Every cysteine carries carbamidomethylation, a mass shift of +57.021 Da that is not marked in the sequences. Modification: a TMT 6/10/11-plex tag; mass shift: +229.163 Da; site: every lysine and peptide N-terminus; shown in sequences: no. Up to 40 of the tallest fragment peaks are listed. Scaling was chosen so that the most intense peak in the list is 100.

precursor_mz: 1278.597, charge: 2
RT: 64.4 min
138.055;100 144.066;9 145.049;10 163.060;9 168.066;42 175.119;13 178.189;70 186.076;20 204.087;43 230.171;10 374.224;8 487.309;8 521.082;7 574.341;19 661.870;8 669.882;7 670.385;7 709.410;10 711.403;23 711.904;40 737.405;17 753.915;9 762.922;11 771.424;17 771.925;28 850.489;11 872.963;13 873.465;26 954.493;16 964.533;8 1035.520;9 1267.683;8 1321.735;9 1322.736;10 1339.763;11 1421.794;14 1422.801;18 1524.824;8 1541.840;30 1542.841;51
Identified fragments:
- y1 +R, 175.12
- b2 +GS, 374.22
- b3 +L, 487.31
- b4 +S, 574.34
- b5 +Y, 737.41
- b6 +L, 850.49
- b7 +N, 964.53
- a5, 709.41
- HexNAc fragment oxonium, 138.06
- HexNAc fragment oxonium, 144.07
- HexNAc-2H2O oxonium, 168.07
- HexNAc-H2O oxonium, 186.08
- HexNAc oxonium, 204.09
- Y0++, 669.88
- Y1++, 771.42
- Y2++, 872.96
- Y1, 1541.84
- intact tag, 230.17
- Y0++ M+1, 670.39
- Y1++ M+1, 771.93
- Y2++ M+1, 873.47
- Y1 M+1, 1542.84
Peptide call: GSLSYLN(+1216.42)VTR at M+1 - probable
Cleavages seen: 7 of 9 | From protein: Cathepsin D (CTSD, P07339) | Neutral mass: 2555.179 Da (M+1 peak) | Order not fixed by the main ion series: G1-S2, V8-T9

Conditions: The sample is from Homo sapiens. Micro-dissected arteriolar rings lysed in urea/thiourea/CHAPS buffer, FASP tryptic digestion, TMT 10-plex labelling, pooled, high-pH reverse-phase offline fractionation, low-pH nano-LC-MS/MS with data-dependent top-15 HCD on Orbitrap. The protease here was trypsin. Instrument: Q Exactive; fragmentation: HCD.